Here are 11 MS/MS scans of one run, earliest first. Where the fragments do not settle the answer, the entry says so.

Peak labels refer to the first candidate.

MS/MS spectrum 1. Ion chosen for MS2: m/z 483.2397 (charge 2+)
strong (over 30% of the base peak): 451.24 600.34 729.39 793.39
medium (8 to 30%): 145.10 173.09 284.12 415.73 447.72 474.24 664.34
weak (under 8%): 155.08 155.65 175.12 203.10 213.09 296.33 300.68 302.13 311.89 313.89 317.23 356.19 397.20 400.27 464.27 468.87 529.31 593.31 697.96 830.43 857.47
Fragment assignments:
175.12	y1 +R
317.23	y2 +K[Methyl]
464.27	y3 +M[Oxidation]
593.31	y4 +E
664.34	y5 +A
793.39	y6 +E
397.20	y6^2
447.72	y7^2 +T
173.09	b2 +AT
302.13	b3 +E
400.27	y3-CH4SO
529.31	y4-CH4SO
600.34	y5-CH4SO
729.39	y6-CH4SO
415.73	y7-CH4SO^2
155.08	b2-H2O
284.12	b3-H2O
145.10	a2
451.24	p-CH4SO^2
474.24	p-H2O^2
Putative peptide: ATEAEM[Oxidation]K[Methyl]R
Assignment confidence: 90%
Runners-up: none close
Precursor neutral mass: 964.465 Da

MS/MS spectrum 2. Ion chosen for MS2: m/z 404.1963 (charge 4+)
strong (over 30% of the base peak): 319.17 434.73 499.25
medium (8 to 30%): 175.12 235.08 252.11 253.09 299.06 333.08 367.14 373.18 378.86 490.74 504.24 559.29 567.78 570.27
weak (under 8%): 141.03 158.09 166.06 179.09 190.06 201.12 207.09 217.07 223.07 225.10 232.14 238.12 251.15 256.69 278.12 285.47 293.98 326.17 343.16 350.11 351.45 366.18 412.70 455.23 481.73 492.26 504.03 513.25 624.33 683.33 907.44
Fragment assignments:
175.12	y1 +R
232.14	y2 +G
319.17	y3 +S
513.25	y5 +GH
570.27	y6 +G
434.73	y8^2 +QR[Methyl]
499.25	y9^2 +E
567.78	y10^2 +H
378.86	y10^3
624.33	y11^2 +L
252.11	b2 +NH
367.14	b3 +D
158.09	y1-NH3
490.74	y9-NH3^2
235.08	b2-NH3
350.11	b3-NH3
207.09	internal HS-H2O
225.10	internal HS
251.15	internal LH
253.09	internal HD
366.18	internal HDL
Putative peptide: NHDLHEQR[Methyl]GGHSGR
Assignment confidence: 85%
Runners-up: none of these (15%)
Precursor neutral mass: 1612.756 Da

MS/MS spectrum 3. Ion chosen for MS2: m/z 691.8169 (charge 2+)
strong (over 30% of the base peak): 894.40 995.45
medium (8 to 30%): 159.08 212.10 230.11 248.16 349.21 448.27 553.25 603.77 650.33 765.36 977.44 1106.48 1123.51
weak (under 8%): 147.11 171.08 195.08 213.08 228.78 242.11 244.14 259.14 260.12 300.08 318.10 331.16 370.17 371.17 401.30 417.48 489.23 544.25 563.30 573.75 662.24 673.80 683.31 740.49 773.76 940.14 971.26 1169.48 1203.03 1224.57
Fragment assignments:
147.11	y1 +K
248.16	y2 +T
349.21	y3 +T
448.27	y4 +V
563.30	y5 +D
650.33	y6 +S
765.36	y7 +D
894.40	y8 +E
995.45	y9 +T
1123.51	y10 +Q
1224.57	y11 +T
159.08	b2 +SA
260.12	b3 +T
489.23	b5 +QT
977.44	y9-H2O
1106.48	y10-NH3
553.25	y10-H2O^2
603.77	y11-H2O^2
242.11	b3-H2O
370.17	b4-H2O
683.31	p-NH3^2
212.10	internal TQ-H2O
230.11	internal TQ
331.16	internal TQT
Putative peptide: SATQTEDSDVTTK
Assignment confidence: 99%
Runners-up: none close
Precursor neutral mass: 1381.619 Da

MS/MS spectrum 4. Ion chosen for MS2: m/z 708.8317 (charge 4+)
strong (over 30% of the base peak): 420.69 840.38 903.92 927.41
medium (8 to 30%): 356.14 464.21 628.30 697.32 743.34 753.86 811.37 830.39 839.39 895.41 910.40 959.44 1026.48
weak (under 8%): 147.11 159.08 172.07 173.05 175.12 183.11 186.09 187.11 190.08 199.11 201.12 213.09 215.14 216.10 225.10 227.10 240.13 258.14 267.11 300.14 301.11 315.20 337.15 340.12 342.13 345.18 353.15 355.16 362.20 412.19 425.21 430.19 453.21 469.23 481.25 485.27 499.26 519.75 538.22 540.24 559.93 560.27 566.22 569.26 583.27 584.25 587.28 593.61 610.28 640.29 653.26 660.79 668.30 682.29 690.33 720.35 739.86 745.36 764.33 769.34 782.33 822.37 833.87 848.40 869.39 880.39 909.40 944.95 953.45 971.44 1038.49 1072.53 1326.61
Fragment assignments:
147.11	y1 +K
362.20	y4 +SGA
499.26	y5 +H
628.30	y6 +E
840.38	y8 +PD
420.69	y8^2
927.41	y9 +S
464.21	y9^2
1026.48	y10 +V
453.21	b4
540.24	b5 +S
668.30	b6 +Q
782.33	b7 +N
910.40	b8 +Q
1038.49	b9 +K
519.75	b9^2
697.32	b12^2 +PEE
753.86	b13^2 +L
811.37	b14^2 +N[Deamidated]
903.92	b16^2 +GQ
953.45	b17^2 +V
258.14	y3-NH3
345.18	y4-NH3
481.25	y5-H2O
822.37	y8-H2O
909.40	y9-H2O
569.26	y11-NH3^2
764.33	b7-H2O
201.12	a2
425.21	a4
173.05	internal N[Deamidated]G
186.09	internal GQ
187.11	internal VS
199.11	internal PE-CO
213.09	internal PD
216.10	internal SQ
225.10	internal SH
227.10	internal PE
267.11	internal EH
301.11	internal N[Deamidated]GQ
340.12	internal DSH
353.15	internal HSQ
356.14	internal PEE
469.23	internal PEEL
566.22	internal PDEHS
584.25	internal PEELN[Deamidated]
Putative peptide: LDSHSQNQKPEELN[Deamidated]GQVSPDEHSGAK
Assignment confidence: 98%
Runners-up: none close
Precursor neutral mass: 2831.298 Da

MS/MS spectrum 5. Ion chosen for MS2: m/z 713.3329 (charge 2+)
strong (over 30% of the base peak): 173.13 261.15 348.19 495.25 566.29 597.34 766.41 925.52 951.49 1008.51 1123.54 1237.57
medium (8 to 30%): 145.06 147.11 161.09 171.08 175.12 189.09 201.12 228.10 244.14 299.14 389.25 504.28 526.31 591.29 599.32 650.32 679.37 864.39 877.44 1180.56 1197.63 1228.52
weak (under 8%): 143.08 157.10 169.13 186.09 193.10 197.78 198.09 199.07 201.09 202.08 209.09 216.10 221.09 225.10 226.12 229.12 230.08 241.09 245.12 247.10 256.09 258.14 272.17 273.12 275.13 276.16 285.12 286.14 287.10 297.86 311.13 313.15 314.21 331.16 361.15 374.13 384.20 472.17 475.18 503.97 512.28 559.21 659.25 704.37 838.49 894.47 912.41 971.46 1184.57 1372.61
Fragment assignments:
147.11	y1 +K
261.15	y2 +N
348.19	y3 +S
495.25	y4 +F
566.29	y5 +A
679.37	y6 +I
766.41	y7 +S
894.47	y8 +Q
951.49	y9 +G
1008.51	y10 +G
1123.54	y11 +N[Deamidated]
1180.56	y12 +G
1237.57	y13 +G
189.09	b2 +TS
475.18	b6
331.16	y3-NH3
877.44	y8-NH3
171.08	b2-H2O
228.10	b3-H2O
285.12	b4-H2O
161.09	a2
145.06	internal SG
173.13	internal SI-CO
186.09	internal GQ
198.09	internal QS-H2O
201.12	internal SI
202.08	internal SN
216.10	internal QS
230.08	internal GGN[Deamidated]
273.12	internal GQS
287.10	internal GGN[Deamidated]G
Putative peptide: TSGGN[Deamidated]GGQSIAFSNK
Assignment confidence: 99%
Runners-up: none close
Precursor neutral mass: 1424.651 Da

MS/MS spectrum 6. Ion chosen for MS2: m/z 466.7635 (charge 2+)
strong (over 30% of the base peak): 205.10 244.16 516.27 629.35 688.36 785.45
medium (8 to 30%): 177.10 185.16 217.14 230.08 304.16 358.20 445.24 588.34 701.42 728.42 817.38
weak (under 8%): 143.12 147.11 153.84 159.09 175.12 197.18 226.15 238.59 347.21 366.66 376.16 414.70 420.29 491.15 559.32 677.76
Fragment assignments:
147.11	y1 +K
244.16	y2 +P
358.20	y3 +N
445.24	y4 +S
516.27	y5 +A
629.35	y6 +I
728.42	y7 +V
785.45	y8 +G
205.10	b2 +FG
304.16	b3 +V
226.15	y2-H2O
177.10	a2
Putative peptide: FGVIASNPK
Assignment confidence: 99%
Runners-up: none close
Precursor neutral mass: 931.512 Da

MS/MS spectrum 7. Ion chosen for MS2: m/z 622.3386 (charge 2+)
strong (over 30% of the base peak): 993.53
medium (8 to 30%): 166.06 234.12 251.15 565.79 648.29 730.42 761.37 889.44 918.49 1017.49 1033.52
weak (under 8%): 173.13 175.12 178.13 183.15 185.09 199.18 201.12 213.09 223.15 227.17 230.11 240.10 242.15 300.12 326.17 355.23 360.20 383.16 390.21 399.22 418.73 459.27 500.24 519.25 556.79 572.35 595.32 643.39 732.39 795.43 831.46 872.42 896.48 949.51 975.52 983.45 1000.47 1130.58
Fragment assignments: none
Putative peptide: no confident match
Precursor neutral mass: 1242.663 Da

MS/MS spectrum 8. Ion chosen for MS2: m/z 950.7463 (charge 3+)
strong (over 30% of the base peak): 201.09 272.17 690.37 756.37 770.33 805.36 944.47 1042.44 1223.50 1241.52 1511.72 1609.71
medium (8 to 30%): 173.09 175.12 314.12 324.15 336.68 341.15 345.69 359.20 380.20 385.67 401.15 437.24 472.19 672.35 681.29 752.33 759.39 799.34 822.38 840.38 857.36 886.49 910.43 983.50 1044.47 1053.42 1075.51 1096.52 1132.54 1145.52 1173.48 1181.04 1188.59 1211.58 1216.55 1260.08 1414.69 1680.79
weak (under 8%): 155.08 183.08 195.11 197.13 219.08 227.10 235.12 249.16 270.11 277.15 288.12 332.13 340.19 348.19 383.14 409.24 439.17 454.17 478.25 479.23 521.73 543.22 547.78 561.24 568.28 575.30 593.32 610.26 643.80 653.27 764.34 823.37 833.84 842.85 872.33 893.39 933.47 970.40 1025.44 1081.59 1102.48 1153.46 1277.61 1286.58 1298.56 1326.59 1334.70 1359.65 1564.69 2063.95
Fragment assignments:
175.12	y1 +R
272.17	y2 +P
439.17	y3 +S[Phospho]
770.33	y6 +PPH
385.67	y6^2
857.36	y7 +S
1042.44	y9 +GQ
521.73	y9^2
1173.48	y10 +M
1286.58	y11 +L
643.80	y11^2
1609.71	y14 +PPE
805.36	y14^2
1044.47	y19^2
1145.52	y21^2 +SD
1181.04	y22^2 +A
1216.55	y23^2 +A
1260.08	y24^2 +S
201.09	b2 +EA
332.13	b3 +M
561.24	b6 +SAA
1241.52	b13
1564.69	b16 +PPE
478.25	y4-H3PO4
575.30	y5-H3PO4
672.35	y6-H3PO4
752.33	y6-H2O
336.68	y6-H3PO4^2
759.39	y7-H3PO4
380.20	y7-H3PO4^2
944.47	y9-H3PO4
1075.51	y10-H3PO4
1188.59	y11-H3PO4
1414.69	y13-H3PO4
1511.72	y14-H3PO4
756.37	y14-H3PO4^2
1096.52	y21-H3PO4^2
183.08	b2-H2O
314.12	b3-H2O
401.15	b4-H2O
472.19	b5-H2O
543.22	b6-H2O
1053.42	b11-H2O
1153.46	b12-NH3
1223.50	b13-H2O
173.09	a2
195.11	internal PP
219.08	internal MS
227.10	internal PE
235.12	internal PH
324.15	internal PPE
340.19	internal PEL
437.24	internal PPEL
568.28	internal PPELM
Putative peptide: EAMSAASDGNHVAPPELMGQSPPHS[Phospho]PR
Assignment confidence: 80%
Runners-up: EAMSAASDGNHVAPPELMGQS[Phospho]PPHSPR (15%)
Precursor neutral mass: 2849.217 Da

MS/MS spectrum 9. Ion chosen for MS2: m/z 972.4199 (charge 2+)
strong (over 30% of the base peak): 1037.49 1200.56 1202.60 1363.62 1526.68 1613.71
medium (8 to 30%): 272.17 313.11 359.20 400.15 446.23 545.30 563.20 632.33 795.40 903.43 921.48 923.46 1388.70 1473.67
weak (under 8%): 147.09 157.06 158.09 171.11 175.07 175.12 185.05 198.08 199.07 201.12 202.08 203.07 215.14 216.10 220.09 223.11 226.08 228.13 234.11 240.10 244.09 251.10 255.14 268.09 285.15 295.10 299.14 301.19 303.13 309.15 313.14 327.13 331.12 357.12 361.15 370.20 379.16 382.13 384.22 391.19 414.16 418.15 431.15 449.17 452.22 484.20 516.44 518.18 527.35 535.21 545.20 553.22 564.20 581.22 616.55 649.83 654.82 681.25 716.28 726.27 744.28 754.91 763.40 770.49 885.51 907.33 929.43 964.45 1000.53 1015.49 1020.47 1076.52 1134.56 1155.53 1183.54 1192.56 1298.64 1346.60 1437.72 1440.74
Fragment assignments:
175.12	y1 +R
272.17	y2 +P
359.20	y3 +S
446.23	y4 +S
545.30	y5 +V
632.33	y6 +S
795.40	y7 +Y
923.46	y8 +Q
1037.49	y9 +N
1200.56	y10 +Y
1363.62	y11 +Y
1526.68	y12 +Y
1613.71	y13 +S
203.07	b2 +N[Deamidated]S
331.12	b3 +Q
418.15	b4 +S
581.22	b5 +Y
744.28	b6 +Y
907.33	b7 +Y
158.09	y1-NH3
255.14	y2-NH3
1020.47	y9-NH3
1183.54	y10-NH3
1346.60	y11-NH3
185.05	b2-H2O
313.11	b3-H2O
400.15	b4-H2O
563.20	b5-H2O
564.20	b5-NH3
726.27	b6-H2O
175.07	a2
303.13	a3
553.22	a5
716.28	a6
216.10	internal SQ
223.11	internal SY-CO
251.10	internal SY
299.14	internal YY-CO
327.13	internal YY
414.16	internal SYY
Putative peptide: N[Deamidated]SQSYYYNQYSVSSPR
Assignment confidence: 98%
Runners-up: none close
Precursor neutral mass: 1942.825 Da

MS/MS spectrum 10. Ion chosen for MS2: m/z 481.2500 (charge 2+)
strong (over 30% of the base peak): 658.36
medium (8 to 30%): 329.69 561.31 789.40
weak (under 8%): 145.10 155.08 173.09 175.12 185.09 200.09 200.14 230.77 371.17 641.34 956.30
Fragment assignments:
175.12	y1 +R
561.31	y4 +SWI
658.36	y5 +P
329.69	y5^2
789.40	y6 +M
173.09	b2 +AT
641.34	y5-NH3
155.08	b2-H2O
145.10	a2
185.09	internal PS
371.17	internal PSW
Putative peptide: ATMPSWIR
Assignment confidence: 99%
Runners-up: none close
Precursor neutral mass: 960.485 Da

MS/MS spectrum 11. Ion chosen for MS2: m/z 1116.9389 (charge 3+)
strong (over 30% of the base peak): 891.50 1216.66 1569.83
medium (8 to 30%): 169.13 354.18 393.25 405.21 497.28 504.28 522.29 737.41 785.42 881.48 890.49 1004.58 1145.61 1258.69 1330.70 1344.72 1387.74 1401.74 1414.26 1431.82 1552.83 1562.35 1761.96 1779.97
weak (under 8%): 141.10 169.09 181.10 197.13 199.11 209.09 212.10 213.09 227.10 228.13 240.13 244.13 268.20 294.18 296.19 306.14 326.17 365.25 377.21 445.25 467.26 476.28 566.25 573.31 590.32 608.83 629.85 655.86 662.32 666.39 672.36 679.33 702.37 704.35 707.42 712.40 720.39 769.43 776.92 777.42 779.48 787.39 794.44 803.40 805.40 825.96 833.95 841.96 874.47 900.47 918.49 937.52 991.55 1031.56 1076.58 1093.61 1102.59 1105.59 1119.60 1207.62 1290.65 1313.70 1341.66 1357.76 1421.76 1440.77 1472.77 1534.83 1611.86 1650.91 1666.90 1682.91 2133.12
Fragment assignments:
393.25	y3 +FVK
197.13	y3^2
1440.77	y13
1682.91	y15 +KN
841.96	y15^2
1779.97	y16 +P
890.49	y16^2
1421.76	y25^2
504.28	b5
1207.62	b11
326.17	y6-NH3^2
1761.96	y16-H2O
881.48	y16-H2O^2
1330.70	b24-H2O^2
476.28	a5
Putative peptide: VVFSAVGFVWDVFIPKNFETGLPKGFAFVK picked at isotope +3
Assignment confidence: 30%
Runners-up: none of these (70%)
Precursor neutral mass: 3347.795 Da (M+3 peak)

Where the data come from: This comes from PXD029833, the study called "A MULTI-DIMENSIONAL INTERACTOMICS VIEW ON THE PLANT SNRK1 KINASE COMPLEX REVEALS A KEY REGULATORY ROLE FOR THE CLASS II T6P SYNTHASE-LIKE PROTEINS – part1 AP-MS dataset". Sample: Arabidopsis thaliana. Digestion: trypsin.